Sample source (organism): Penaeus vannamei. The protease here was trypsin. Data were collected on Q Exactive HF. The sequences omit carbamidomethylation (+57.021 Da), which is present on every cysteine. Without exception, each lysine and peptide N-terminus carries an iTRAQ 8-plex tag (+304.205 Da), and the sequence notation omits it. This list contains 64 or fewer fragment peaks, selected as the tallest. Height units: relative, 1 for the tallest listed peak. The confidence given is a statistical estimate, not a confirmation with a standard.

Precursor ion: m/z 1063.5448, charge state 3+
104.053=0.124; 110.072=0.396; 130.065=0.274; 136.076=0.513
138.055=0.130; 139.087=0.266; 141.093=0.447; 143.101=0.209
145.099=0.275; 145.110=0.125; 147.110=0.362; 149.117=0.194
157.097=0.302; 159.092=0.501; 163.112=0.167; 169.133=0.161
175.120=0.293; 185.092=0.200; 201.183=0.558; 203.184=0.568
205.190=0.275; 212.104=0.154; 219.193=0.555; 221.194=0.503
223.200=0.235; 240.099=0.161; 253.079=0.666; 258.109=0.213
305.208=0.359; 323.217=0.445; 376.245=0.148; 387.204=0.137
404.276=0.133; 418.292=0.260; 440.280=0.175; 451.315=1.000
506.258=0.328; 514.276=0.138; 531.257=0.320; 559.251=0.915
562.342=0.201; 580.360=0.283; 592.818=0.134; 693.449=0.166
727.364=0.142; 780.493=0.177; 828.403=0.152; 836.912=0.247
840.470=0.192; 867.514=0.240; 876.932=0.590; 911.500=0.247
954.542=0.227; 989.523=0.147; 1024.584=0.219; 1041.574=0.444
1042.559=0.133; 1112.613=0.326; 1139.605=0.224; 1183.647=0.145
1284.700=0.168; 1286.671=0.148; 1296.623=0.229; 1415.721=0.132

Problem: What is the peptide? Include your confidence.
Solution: LCYVALDFEQEMTTAASSSSLEK [90%]

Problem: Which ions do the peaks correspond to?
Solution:
  451.32 y1
  136.08 imm. Y
  1041.57 y7
  1112.61 y8
  580.36 y2
  418.29 b1
  911.50 b5
  867.51 y5
  954.54 y6
  1139.61 b7
  1024.58 b6
  562.34 y2-H2O
  840.47 b4
  1284.70 y10
  693.45 y3
  1286.67 b8
  1183.65 y9
  1415.72 b9
  104.05 imm. M

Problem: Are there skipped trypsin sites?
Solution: No site was missed.

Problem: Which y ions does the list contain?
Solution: y1, y2, y3, y5, y6, y7, y8, y9 and y10.

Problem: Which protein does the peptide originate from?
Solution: Tyrosine decarboxylase (A0A8F6U9R9), residues 620 to 642 (not unique: other genes encoding it, 5).